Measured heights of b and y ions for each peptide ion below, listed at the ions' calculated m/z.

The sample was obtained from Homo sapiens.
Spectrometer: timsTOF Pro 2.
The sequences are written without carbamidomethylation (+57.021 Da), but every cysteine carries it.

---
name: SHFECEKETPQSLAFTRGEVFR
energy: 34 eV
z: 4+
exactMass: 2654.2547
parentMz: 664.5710
peaks:
  225.098: 52  # b2
  372.167: 36  # b3
  421.256: 42  # y3
  432.738: 41  # y7 2+
  459.692: 13  # b7 2+
  501.209: 34  # b4
  524.214: 55  # b8 2+
  541.791: 22  # y9 2+
  574.737: 63  # b9 2+
  598.333: 51  # y10 2+
  607.320: 100  # y5
  641.849: 47  # y11 2+
  661.240: 38  # b5
  705.878: 11  # y12 2+
  754.404: 54  # y13 2+
  790.282: 28  # b6
  804.928: 28  # y14 2+
  869.450: 22  # y15 2+
  918.377: 31  # b7
  933.497: 25  # y16 2+
  998.018: 12  # y17 2+
  1047.420: 30  # b8
  1078.034: 9  # y18 2+
  1148.468: 25  # b9

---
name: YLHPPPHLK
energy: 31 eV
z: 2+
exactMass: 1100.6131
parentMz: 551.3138
peaks:
  414.214: 70  # b3
  494.309: 100  # y4
  511.266: 80  # b4
  591.361: 20  # y5
  688.414: 62  # y6

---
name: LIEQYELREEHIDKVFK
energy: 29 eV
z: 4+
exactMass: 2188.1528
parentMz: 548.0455
peaks:
  375.231: 41  # y6 2+
  393.250: 20  # y3
  443.761: 85  # y7 2+
  521.345: 46  # y4
  636.372: 43  # y5
  707.396: 100  # y11 2+
  776.383: 85  # b6
  853.449: 93  # y13 2+
  898.963: 46  # b14 2+
  982.000: 83  # y15 2+

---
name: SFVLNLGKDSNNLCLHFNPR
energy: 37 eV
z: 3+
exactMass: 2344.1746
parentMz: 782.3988
peaks:
  235.108: 76  # b2
  272.172: 14  # y2
  334.176: 100  # b3
  335.675: 59  # y5 2+
  386.215: 26  # y3
  447.260: 37  # b4
  472.232: 54  # y7 2+
  528.774: 45  # y8 2+
  533.283: 75  # y4
  561.303: 51  # b5
  645.328: 55  # b12 2+
  670.342: 53  # y5
  674.387: 33  # b6
  686.333: 48  # y11 2+
  701.870: 30  # b13 2+
  743.846: 47  # y12 2+
  783.426: 47  # y6
  807.894: 71  # y13 2+
  836.405: 35  # y14 2+
  892.947: 10  # y15 2+
  906.957: 23  # b16 2+
  943.457: 64  # y7
  949.968: 85  # y16 2+
  974.531: 21  # b9
  980.491: 58  # b17 2+
  1006.510: 50  # y17 2+
  1037.512: 25  # b18 2+
  1056.044: 29  # y18 2+
  1056.541: 23  # y8
  1289.648: 22  # b12
  1402.733: 11  # b13
  1671.802: 26  # y14
  1675.847: 24  # b15

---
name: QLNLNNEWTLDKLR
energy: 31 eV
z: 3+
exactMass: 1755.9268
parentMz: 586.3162
peaks:
  373.232: 44  # y6 2+
  416.298: 77  # y3
  531.325: 100  # y4
  587.814: 81  # y9 2+
  644.409: 74  # y5
  644.836: 46  # y10 2+
  745.457: 65  # y6
  758.399: 95  # y12 2+
  931.536: 18  # y7
  1060.579: 98  # y8
  1174.621: 46  # y9

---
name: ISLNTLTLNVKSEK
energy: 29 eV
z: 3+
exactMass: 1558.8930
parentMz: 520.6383
peaks:
  409.243: 59  # y7 2+
  428.250: 100  # b4
  459.766: 49  # y8 2+
  491.282: 69  # y4
  529.298: 26  # b5
  566.832: 30  # y10 2+
  590.351: 34  # y5
  623.854: 70  # y11 2+
  642.880: 62  # b12 2+
  680.396: 31  # y12 2+
  704.394: 12  # y6
  707.401: 74  # b13 2+
  817.478: 56  # y7
  918.525: 45  # y8
  1031.609: 29  # y9
  1132.657: 71  # y10
  1246.700: 45  # y11

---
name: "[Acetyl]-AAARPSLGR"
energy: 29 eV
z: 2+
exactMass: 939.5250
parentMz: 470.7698
peaks:
  412.230: 72  # b4
  432.257: 100  # y4
  529.309: 78  # y5
  596.315: 96  # b6
  685.410: 33  # y6
  709.399: 49  # b7
  766.421: 33  # b8